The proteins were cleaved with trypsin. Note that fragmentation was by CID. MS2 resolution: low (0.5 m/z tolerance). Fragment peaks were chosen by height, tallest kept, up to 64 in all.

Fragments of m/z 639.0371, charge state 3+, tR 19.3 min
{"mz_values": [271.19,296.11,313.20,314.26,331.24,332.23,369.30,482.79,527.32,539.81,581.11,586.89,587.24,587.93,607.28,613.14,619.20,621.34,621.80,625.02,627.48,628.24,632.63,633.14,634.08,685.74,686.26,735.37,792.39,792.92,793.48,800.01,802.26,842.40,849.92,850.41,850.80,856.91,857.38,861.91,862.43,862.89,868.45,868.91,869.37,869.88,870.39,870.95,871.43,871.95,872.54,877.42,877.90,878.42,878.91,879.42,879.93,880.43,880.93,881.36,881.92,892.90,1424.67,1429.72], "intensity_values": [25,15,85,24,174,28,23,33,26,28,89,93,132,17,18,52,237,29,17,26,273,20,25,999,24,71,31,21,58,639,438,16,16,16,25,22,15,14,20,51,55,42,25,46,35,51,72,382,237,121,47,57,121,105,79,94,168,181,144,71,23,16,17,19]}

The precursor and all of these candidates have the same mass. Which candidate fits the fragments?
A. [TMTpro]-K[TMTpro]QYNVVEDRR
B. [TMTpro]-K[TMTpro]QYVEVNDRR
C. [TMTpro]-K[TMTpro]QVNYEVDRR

Candidate C.

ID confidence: almost certain, 99%
Annotated peaks: 331.24 y2, 369.30 b1(2+), 482.79 b3(2+), 539.81 b4(2+), 621.34 b5(2+), 735.37 b7(2+), 792.92 b8(2+), 870.95 b9(2+), 313.20 y2-H2O, 527.32 y4-H2O, 581.11 b9(3+) or y9-H2O(2+), 633.14 prec-H2O(3+)